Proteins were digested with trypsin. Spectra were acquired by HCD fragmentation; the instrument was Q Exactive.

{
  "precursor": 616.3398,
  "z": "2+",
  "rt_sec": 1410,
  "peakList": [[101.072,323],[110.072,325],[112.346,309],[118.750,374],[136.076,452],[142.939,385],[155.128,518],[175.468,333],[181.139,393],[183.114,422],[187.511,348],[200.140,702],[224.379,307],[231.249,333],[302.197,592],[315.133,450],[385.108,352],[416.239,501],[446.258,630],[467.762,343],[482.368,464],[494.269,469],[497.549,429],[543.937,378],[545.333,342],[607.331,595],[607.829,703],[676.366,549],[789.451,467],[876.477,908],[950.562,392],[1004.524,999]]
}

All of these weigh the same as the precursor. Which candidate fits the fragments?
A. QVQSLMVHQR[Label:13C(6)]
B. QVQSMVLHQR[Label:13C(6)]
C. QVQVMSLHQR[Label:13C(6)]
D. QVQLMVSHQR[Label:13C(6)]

Answer: A
The b and y ions that match come to 7 for A, 5 for B, 4 for C and 4 for D.

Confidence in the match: high, 99%
Fragment assignments:
1004.524	y8
876.477	y7
607.829	p-NH3²⁺
200.140	a2
446.258	y3
607.331	p-H2O²⁺
676.366	y5
494.269	y8-NH3²⁺
789.451	y6
181.139	y1
545.333	y4
110.072	H immonium
101.072	a1